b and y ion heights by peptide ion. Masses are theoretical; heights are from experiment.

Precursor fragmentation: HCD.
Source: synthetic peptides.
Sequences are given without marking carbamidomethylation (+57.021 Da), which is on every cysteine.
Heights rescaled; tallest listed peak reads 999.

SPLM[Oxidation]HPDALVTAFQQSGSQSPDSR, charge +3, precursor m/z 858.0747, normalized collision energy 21
474.2307	999	y4
561.2627	666	y5
625.3159	333	b12^2+
762.8794	333	b14^2+
826.9087	666	b15^2+
833.3748	999	y8
870.4247	666	b16^2+
920.4068	999	y9
1006.4807	333	b19^2+
1048.4653	666	y10
1049.9967	666	b20^2+

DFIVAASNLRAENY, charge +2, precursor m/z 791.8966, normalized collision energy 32
182.0812	50	y1
263.1026	999	b2
296.1241	80	y2
376.1867	759	b3
475.2551	170	b4
546.2922	80	b5
617.3293	30	b6
652.3049	110	y5
765.3890	80	y6
879.4319	120	y7
966.4639	350	y8
1037.5011	480	y9
1087.5895	50	b10
1108.5382	709	y10
1158.6266	10	b11
1207.6066	340	y11
1287.6692	30	b12
1320.6907	20	y12

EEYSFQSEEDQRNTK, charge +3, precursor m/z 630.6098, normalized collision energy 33
147.1128	100	y1
248.1605	80	y2
259.0925	330	b2
323.6852	100	y5^2+
362.2034	50	y3
381.1987	30	y6^2+
422.1558	20	b3
445.7200	80	y7^2+
510.2412	80	y8^2+
518.3045	60	y4
553.7573	679	y9^2+
617.7866	509	y10^2+
646.3631	300	y5
691.3207	769	y11^2+
734.8368	999	y12^2+
761.3900	120	y6
816.3685	500	y13^2+
880.8897	30	y14^2+
890.4326	160	y7
1019.4752	110	y8
1106.5072	330	y9
1234.5658	50	y10

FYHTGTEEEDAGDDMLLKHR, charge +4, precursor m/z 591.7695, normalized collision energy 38
175.1190	879	y1
312.1779	789	y2
333.7241	50	y5^2+
399.2444	170	y6^2+
440.2728	809	y3
448.1979	380	b3
456.7578	240	y7^2+
514.2713	50	y8^2+
542.7820	679	y9^2+
549.2456	60	b4
553.3569	999	y4
578.3006	400	y10^2+
606.2671	90	b5
635.8141	280	y11^2+
666.4410	719	y5
707.3148	190	b6
797.4814	360	y6
836.3574	250	b7
912.5084	310	y7
965.4000	230	b8
1027.5353	80	y8
1084.5568	270	y9

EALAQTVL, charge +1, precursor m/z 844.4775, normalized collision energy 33
132.1019	30	y1
201.0870	879	b2
231.1703	90	y2
314.1711	999	b3
332.2180	60	y3
385.2082	490	b4
460.2766	60	y4
513.2667	150	b5
614.3144	140	b6
713.3828	10	b7

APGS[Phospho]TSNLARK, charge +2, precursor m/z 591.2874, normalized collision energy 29
147.1128	110	y1
169.0972	180	b2
226.1186	90	b3
303.2139	80	y2
374.2510	130	y3
487.3351	60	y4
518.2346	130	b10^2+
555.7688	999	y10^2+
601.3780	60	y5
688.4100	160	y6
789.4577	240	y7
956.4561	70	y8
1013.4775	140	y9
1035.4619	40	b10

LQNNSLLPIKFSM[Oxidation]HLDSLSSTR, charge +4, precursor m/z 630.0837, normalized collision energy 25
242.1499	372	b2
356.1928	23	b3
450.2307	23	y4
547.2924	46	b14^3+
578.9663	163	y15^3+
616.6610	46	y16^3+
623.3293	23	b16^3+
650.3468	70	y6
654.3557	46	y17^3+
670.3519	46	b6
683.3663	70	y18^3+
698.8299	46	y12^2+
721.3807	116	y19^3+
748.0561	23	b20^3+
759.3950	999	y20^3+
762.8774	70	y13^2+
765.3737	163	y7
802.0812	116	y21^3+
867.9458	279	y15^2+
878.4578	46	y8
924.4879	70	y16^2+
981.0298	23	y17^2+
1024.5459	46	y18^2+

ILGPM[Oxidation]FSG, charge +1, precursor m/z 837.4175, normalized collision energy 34
227.1754	60	b2
284.1969	90	b3
310.1397	110	y3
381.2496	20	b4
457.1751	150	y4
528.2850	90	b5
554.2279	999	y5
611.2494	539	y6
675.3535	70	b6
724.3334	190	y7
762.3855	30	b7

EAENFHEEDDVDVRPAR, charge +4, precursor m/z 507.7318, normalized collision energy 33
175.1190	20	y1
201.0870	20	b2
299.6928	999	y5^2+
343.2088	40	y3
357.2063	40	y6^2+
406.7405	150	y7^2+
464.2540	90	y8^2+
479.8954	160	y12^3+
521.7675	70	y9^2+
528.9182	90	y13^3+
566.9326	100	y14^3+
586.2888	100	y10^2+
598.3784	30	y5
609.9467	70	y15^3+
633.6258	20	y16^3+
650.8101	240	y11^2+
719.3395	90	y12^2+
792.8737	10	y13^2+

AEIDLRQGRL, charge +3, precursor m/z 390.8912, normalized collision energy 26
201.0870	150	b2
315.1957	120	y5^2+
371.7378	669	y6^2+
429.2512	430	y7^2+
473.2831	20	y4
485.7932	999	y8^2+
550.3146	470	y9^2+